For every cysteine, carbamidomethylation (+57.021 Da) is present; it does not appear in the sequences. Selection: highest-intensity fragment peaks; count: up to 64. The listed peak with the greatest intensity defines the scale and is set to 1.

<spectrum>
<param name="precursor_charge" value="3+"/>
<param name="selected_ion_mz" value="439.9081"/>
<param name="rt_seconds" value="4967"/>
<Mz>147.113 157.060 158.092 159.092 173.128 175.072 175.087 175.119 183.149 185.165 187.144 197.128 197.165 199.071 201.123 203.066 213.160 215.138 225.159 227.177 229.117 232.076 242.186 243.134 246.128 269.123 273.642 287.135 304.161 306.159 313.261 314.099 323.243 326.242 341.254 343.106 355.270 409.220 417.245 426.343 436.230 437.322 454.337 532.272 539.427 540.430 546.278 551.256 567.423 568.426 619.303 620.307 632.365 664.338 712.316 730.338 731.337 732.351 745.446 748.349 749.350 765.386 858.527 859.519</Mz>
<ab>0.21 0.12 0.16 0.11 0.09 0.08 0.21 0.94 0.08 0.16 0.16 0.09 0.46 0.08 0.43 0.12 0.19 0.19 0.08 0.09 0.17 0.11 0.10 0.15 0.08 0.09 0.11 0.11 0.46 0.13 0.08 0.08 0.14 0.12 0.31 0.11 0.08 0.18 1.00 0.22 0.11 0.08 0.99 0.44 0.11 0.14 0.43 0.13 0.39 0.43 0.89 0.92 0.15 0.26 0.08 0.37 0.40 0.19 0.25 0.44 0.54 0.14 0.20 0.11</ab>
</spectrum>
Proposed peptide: VEACLLDKLEK
Conf.: 0.90
Modifications: only the fixed ones
Chemical formula: C57H100N14O19S
Mass error: +1.1 ppm
Bonds covered: 5 of 10
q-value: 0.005
Species: Rattus norvegicus
Observed mass: 1316.702 Da
Stretches of unproven order: V1-E2, A3-C4, D7-E10
Annotation:
y1: 147.113
y5: 632.365
y6: 745.446
y7: 858.527
b2: 229.117
a2: 201.123

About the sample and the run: Sample origin: Rattus norvegicus. Experimental condition: strain: Sprague-Dawley; material: liver; treatment: none (standard diet alone); dose: 0 mg/kg body weight; medium: standard diet; time: 12 weeks. Digestion protease: trypsin. Instrument: Q Exactive, HCD.